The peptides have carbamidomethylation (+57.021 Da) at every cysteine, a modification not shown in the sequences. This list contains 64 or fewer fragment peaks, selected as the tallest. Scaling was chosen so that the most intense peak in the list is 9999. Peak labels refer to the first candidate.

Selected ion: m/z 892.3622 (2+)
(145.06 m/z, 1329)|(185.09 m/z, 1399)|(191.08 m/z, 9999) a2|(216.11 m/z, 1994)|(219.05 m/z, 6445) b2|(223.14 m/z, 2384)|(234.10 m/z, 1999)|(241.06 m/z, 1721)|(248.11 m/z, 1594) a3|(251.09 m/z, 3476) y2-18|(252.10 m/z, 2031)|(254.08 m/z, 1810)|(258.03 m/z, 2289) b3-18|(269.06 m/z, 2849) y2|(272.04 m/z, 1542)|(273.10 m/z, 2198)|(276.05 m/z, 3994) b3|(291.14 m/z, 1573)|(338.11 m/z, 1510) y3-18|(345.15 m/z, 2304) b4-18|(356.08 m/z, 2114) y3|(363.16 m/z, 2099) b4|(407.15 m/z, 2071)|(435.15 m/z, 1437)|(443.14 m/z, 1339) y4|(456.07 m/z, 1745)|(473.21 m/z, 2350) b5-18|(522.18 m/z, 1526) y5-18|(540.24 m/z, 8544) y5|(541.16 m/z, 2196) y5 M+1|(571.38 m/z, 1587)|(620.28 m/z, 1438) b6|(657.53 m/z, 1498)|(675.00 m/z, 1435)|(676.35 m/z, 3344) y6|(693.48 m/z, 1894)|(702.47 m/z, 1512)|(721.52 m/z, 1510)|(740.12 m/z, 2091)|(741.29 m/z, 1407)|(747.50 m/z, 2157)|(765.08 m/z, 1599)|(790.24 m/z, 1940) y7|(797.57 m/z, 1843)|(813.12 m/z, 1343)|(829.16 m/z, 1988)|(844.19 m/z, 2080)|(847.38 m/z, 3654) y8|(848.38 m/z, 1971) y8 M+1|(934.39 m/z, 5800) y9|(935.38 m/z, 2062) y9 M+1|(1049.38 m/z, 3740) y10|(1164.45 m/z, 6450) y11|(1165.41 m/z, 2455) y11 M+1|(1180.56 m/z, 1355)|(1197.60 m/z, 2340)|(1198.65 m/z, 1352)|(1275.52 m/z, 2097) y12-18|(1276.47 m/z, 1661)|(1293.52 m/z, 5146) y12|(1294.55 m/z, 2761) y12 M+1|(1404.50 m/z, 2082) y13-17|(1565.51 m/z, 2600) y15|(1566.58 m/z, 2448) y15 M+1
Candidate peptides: {"SMGSQEDDSGNK[Label:13C(6)15N(2)]PSSYS": "confident, 99%"}
Modified residues: a heavy SILAC label on K12
Formula: C63[13C]6H106N18[15N]2O33S
Theoretical neutral mass: 1782.7094 Da
Share of listed intensity explained: 65%
Bond coverage: 14 of 16
Protein: COP9 signalosome complex subunit 3 (COPS3, Q9UNS2)
Position in protein: 407-423
Observed mass: 1782.710 Da
Residues the ladder does not order: S1-M2, Y16-S17

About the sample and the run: Sampled organism(s): Homo sapiens. Acquisition was done on Orbitrap Fusion. Low-resolution MS/MS; allow 0.5 m/z on fragment masses.